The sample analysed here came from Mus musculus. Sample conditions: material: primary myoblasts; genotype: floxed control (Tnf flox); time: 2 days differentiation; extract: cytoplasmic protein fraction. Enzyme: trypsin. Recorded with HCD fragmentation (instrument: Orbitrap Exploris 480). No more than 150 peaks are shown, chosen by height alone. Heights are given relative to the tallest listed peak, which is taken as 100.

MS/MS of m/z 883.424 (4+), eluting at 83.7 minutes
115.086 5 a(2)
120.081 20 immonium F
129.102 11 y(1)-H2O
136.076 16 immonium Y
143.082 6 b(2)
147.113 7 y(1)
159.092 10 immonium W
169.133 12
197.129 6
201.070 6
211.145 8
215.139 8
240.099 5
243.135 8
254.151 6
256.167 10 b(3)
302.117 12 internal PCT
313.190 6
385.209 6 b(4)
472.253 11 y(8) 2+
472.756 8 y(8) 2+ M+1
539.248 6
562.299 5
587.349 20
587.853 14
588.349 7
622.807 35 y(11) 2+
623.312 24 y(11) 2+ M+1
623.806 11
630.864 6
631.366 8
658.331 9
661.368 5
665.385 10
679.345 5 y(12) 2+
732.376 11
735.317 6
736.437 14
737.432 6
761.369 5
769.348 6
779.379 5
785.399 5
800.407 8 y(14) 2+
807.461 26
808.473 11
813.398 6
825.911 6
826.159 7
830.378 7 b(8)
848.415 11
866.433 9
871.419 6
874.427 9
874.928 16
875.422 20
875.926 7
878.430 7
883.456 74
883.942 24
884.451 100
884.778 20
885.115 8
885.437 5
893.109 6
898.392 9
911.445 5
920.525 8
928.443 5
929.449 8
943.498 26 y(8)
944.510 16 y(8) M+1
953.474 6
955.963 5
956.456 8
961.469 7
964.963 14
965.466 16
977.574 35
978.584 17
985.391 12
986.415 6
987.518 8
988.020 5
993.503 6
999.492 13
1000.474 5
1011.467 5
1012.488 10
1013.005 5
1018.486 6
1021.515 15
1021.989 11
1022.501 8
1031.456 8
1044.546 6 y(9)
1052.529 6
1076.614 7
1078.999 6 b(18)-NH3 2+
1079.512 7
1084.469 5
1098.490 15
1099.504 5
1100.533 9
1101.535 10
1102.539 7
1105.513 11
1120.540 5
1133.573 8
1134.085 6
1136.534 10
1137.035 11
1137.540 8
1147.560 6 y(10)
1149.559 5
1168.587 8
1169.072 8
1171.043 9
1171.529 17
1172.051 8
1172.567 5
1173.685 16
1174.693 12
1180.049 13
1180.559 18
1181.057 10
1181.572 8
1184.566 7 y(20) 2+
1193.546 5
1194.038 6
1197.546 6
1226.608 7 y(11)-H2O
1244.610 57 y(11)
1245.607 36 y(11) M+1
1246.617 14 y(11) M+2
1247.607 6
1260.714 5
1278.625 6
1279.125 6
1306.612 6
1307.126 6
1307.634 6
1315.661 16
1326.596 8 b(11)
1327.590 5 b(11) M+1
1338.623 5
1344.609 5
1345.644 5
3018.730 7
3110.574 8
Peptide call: AALEQDMAFWYGPHWQEIIPCTPATQHYVK [probable]
Theoretical neutral mass: 3529.6588 Da; Intensity explained: 24%; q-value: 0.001; Source protein: Heme oxygenase 1 (Hmox1, P14901); Protein positions: 87-116; Species: Mus musculus; Order not shown by the fragments: Q5-A8, F9-W10, G12-Q16, E17-I18, P23-V29